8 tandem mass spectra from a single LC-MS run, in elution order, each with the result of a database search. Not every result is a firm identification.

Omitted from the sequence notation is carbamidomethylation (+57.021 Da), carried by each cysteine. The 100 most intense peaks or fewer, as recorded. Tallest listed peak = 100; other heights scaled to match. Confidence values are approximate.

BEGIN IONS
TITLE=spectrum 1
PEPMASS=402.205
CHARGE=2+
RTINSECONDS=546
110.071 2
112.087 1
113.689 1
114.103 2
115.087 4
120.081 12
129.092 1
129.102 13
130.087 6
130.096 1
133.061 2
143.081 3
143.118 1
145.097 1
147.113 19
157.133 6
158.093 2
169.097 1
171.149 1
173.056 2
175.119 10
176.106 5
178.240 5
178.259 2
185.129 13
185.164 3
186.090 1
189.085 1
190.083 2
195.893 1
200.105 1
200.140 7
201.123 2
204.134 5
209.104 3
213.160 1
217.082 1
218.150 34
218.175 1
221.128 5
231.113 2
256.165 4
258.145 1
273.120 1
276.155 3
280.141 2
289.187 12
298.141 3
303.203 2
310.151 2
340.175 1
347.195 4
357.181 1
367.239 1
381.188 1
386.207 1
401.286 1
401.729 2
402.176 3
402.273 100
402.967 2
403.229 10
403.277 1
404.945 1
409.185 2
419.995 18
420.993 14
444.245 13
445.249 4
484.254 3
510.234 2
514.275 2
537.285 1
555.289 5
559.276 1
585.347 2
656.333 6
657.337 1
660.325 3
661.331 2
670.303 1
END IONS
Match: FTAHAEK [0.95]
PTMs: none
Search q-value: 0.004
Neutral mass: 802.395 Da
Ions assigned: 110.071 = imm. H; 120.081 = imm. F; 129.102 = y1-H2O; 130.087 = y1-NH3; 147.113 = y1; 221.128 = a2; 231.113 = b2-H2O; 258.145 = y2-H2O; 276.155 = y2; 280.141 = internal AHA; 310.151 = internal TAH; 347.195 = y3; 381.188 = internal TAHA; 409.185 = internal AHAE; 484.254 = y4; 537.285 = y5-H2O; 555.289 = y5; 656.333 = y6; 657.337 = y6 isotope

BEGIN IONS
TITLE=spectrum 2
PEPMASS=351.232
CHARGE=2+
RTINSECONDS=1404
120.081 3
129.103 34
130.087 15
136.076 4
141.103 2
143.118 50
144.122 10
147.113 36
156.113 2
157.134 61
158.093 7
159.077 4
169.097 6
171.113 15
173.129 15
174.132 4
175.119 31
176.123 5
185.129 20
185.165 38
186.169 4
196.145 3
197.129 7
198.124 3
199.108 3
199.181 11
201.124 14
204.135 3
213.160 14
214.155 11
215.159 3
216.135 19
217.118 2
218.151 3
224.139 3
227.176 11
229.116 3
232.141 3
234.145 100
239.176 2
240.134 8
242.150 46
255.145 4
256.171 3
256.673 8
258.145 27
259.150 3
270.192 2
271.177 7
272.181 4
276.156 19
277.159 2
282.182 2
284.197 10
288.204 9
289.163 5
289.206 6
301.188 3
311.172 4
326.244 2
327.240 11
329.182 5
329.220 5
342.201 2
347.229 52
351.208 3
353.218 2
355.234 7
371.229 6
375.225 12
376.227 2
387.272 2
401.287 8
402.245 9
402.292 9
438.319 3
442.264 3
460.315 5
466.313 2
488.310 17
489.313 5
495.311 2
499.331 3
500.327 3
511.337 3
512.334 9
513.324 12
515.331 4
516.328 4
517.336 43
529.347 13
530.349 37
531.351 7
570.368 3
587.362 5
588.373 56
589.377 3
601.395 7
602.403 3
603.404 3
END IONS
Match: LAGIISK [0.95]
PTMs: none
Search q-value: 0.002
Neutral mass: 700.449 Da
Ions assigned: 129.103 = y1-H2O; 130.087 = y1-NH3; 143.118 = internal GI-CO; 144.122 = internal GI-CO isotope; 147.113 = y1; 157.134 = a2; 171.113 = internal GI; 173.129 = internal IS-CO; 174.132 = internal IS-CO isotope; 185.129 = b2; 199.181 = internal II-CO; 201.124 = internal IS; 214.155 = a3; 215.159 = a3 isotope; 216.135 = y2-H2O; 217.118 = y2-NH3; 224.139 = b3-H2O; 227.176 = internal II; 234.145 = y2; 242.150 = b3; 284.197 = internal GII; 327.240 = a4; 329.220 = y3-H2O; 347.229 = y3; 355.234 = b4; 371.229 = internal GIIS; 460.315 = y4; 517.336 = y5; 588.373 = y6; 589.377 = y6 isotope

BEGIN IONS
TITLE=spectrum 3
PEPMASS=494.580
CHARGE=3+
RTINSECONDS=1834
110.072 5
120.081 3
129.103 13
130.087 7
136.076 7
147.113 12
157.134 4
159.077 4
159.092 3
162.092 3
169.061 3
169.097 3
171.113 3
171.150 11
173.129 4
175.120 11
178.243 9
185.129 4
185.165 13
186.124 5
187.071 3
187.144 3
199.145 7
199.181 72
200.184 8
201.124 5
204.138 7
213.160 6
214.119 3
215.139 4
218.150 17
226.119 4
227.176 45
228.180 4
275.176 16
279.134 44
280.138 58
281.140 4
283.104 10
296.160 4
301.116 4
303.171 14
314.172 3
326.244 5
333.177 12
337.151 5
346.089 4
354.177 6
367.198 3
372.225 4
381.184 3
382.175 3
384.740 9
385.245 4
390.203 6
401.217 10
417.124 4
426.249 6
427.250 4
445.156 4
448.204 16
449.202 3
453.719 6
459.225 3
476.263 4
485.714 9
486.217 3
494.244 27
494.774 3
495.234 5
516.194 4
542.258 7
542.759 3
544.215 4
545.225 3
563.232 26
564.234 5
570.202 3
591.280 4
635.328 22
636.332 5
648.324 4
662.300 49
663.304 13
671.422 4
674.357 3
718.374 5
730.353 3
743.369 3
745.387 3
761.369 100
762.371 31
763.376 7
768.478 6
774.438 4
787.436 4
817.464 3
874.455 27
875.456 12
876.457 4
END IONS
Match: not identified
Neutral mass: 1480.718 Da
Several fragments fit a peptide of similar m/z: ILVVDDDAK [z=2] - 147.113 = y1; 218.150 = y2; 227.176 = b2; 326.244 = b3; 333.177 = y3; 448.204 = y4; 563.232 = y5; 662.300 = y6; 761.369 = y7; 874.455 = y8

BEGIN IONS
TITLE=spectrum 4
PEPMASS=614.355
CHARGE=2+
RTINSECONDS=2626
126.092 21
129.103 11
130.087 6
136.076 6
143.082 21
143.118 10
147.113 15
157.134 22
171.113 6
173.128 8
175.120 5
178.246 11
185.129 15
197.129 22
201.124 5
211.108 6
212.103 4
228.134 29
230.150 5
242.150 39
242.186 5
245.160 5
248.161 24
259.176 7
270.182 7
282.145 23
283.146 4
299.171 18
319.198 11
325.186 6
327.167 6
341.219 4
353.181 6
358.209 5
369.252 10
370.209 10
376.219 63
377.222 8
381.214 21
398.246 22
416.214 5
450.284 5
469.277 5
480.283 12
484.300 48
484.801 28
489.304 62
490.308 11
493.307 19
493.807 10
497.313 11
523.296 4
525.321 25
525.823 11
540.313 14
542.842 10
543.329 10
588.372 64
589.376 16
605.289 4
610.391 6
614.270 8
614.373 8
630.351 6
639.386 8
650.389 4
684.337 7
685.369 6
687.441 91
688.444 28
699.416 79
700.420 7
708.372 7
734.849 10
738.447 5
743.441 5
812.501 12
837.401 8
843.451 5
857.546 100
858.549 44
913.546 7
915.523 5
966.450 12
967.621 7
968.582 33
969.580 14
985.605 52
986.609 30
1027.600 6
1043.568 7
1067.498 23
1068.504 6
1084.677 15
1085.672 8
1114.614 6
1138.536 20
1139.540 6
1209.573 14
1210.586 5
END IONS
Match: LAGATAISPGELK [0.75]
Neutral mass: 1226.695 Da
Ions assigned: 129.103 = y1-H2O; 130.087 = y1-NH3; 147.113 = y1; 157.134 = a2; 185.129 = b2; 242.150 = b3; 242.186 = y2-H2O; 630.351 = y6; 743.441 = y7; 915.523 = y9; 1043.568 = y11; 1114.614 = y12
Likely interfering peptide: LAGMTGTAATEEEEFRK [z=3] - 450.284 = y3; 708.372 = y5; 966.450 = y7; 1067.498 = y8; 1138.536 = y9; 1209.573 = y10

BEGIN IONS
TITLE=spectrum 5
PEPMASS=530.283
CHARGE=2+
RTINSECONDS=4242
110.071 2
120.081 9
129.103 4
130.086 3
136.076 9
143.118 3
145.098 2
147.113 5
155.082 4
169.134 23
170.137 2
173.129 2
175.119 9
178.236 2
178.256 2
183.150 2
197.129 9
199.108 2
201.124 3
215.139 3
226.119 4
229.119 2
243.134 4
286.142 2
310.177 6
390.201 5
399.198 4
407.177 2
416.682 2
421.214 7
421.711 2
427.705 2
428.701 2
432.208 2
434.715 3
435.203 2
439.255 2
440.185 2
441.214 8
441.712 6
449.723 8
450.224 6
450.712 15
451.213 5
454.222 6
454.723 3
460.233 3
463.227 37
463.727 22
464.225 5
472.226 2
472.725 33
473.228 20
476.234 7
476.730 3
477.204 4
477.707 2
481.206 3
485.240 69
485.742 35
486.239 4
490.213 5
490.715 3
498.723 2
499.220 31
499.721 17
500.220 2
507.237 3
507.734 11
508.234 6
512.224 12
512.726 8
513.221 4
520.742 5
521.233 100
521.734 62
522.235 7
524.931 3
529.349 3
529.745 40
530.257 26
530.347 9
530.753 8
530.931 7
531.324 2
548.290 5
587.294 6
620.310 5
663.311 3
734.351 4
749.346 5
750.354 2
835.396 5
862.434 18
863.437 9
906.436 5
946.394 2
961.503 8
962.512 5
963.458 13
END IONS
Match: unknown
Neutral mass: 1058.551 Da

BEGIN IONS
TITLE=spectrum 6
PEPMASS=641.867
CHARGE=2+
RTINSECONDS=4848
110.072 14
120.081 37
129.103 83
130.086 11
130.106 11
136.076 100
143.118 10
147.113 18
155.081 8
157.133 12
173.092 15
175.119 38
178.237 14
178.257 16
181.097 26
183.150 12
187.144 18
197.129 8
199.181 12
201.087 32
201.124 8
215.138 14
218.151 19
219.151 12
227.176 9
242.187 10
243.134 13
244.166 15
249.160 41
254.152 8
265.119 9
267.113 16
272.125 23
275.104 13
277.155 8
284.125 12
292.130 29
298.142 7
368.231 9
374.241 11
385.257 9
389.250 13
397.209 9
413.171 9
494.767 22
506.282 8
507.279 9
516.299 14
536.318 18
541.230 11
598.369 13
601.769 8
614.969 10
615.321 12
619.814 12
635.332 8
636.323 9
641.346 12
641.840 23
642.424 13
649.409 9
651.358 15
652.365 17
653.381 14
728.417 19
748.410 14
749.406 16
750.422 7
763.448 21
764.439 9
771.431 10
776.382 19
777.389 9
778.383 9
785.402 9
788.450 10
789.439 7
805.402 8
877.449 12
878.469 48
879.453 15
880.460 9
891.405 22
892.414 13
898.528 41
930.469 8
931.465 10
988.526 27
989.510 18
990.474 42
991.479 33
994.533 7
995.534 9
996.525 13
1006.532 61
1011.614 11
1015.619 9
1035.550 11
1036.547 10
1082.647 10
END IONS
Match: AEALGILLEEPK [0.85]
PTMs: none
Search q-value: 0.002
Neutral mass: 1281.719 Da
Ions assigned: 129.103 = y1-H2O; 130.086 = y1-NH3; 130.106 = y1-H2O isotope; 147.113 = y1; 173.092 = a2; 201.087 = b2; 244.166 = y2; 272.125 = b3; 728.417 = y6; 898.528 = y8; 1011.614 = y9; 1082.647 = y10
Likely interfering peptide: YLQDNLFTIR [z=2] - 175.119 = y1; 277.155 = b2; 389.250 = y3; 536.318 = y4; 649.409 = y5; 763.448 = y6; 878.469 = y7; 1006.532 = y8

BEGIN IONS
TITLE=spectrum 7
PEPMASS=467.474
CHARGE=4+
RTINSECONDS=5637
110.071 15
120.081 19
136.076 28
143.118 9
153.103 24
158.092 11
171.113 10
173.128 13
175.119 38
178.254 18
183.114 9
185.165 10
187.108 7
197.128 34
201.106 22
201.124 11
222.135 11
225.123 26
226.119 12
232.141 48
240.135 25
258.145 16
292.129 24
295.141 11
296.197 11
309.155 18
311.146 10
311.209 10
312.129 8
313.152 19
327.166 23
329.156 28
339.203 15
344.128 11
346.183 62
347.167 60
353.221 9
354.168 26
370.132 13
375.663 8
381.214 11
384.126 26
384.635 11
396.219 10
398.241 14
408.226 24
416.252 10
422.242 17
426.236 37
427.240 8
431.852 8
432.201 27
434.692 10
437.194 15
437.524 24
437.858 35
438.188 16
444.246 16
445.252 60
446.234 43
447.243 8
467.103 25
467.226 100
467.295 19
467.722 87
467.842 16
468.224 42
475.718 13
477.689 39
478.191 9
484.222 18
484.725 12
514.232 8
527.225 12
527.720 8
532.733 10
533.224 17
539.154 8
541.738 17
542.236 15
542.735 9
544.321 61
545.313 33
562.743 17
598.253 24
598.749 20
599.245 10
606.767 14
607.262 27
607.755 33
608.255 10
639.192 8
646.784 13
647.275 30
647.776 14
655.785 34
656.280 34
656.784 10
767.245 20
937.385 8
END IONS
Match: unidentified
Neutral mass: 1865.867 Da

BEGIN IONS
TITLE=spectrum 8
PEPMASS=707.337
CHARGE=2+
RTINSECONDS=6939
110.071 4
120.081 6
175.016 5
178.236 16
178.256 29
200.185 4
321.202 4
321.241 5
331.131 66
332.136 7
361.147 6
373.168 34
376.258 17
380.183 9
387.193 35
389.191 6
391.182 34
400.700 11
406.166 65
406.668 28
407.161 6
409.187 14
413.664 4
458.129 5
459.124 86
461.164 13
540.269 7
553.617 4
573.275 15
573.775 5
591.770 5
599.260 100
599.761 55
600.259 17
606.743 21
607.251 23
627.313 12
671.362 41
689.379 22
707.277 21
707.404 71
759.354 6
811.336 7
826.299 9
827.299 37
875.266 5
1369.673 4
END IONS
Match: unidentified
Neutral mass: 1412.659 Da

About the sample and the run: Biological source: Moorella thermoacetica ATCC 39073. Sample details: strain: ATCC 39073. Peptides were generated by digestion with trypsin. Mass spectrometer: Orbitrap Fusion Lumos. Fragmentation method: HCD.